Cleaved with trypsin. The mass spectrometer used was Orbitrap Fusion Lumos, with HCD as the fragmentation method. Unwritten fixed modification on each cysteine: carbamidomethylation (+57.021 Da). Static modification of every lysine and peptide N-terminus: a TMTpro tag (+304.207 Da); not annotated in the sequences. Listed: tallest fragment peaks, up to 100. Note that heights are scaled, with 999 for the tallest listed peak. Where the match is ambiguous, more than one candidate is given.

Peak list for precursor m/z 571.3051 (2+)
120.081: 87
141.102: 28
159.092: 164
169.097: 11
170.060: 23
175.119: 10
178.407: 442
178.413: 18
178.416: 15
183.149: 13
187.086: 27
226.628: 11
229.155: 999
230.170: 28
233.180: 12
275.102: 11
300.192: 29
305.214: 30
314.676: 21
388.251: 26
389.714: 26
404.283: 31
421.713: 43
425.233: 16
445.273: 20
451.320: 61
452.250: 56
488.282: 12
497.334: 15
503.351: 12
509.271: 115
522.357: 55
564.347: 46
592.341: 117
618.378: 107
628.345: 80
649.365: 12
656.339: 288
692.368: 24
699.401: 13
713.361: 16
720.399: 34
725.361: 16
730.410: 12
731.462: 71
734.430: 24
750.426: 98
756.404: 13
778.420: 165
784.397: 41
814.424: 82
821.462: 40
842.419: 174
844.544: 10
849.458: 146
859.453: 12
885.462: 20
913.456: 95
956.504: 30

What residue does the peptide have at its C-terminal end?
It is leucine or isoleucine (L/I).

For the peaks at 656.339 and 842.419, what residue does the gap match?
The difference is 186.080, which corresponds to tryptophan (W), residue mass 186.079.

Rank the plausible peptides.
M[Oxidation]GFWAPL
Chance of being right: 0.95

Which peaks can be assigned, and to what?
229.16 [y2], 300.19 [y3], 452.25 [b1], 509.27 [b2], 656.34 [b3], 842.42 [b4], 913.46 [b5], 445.27 [b2-CH4SO], 592.34 [b3-CH4SO], 778.42 [b4-CH4SO], 849.46 [b5-CH4SO], 628.35 [a3], 814.42 [a4], 885.46 [a5], 141.10 [int. AP-CO], 169.10 [int. AP], 120.08 [F immonium], 159.09 [W immonium], 305.21 [tag ion]

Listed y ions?
y2 and y3.

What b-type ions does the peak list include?
b1, b2, b3, b4 and b5.

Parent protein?
Charged multivesicular body protein 7 (CHMP7, Q8WUX9), residues 53 to 59.

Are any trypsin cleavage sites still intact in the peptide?
Zero.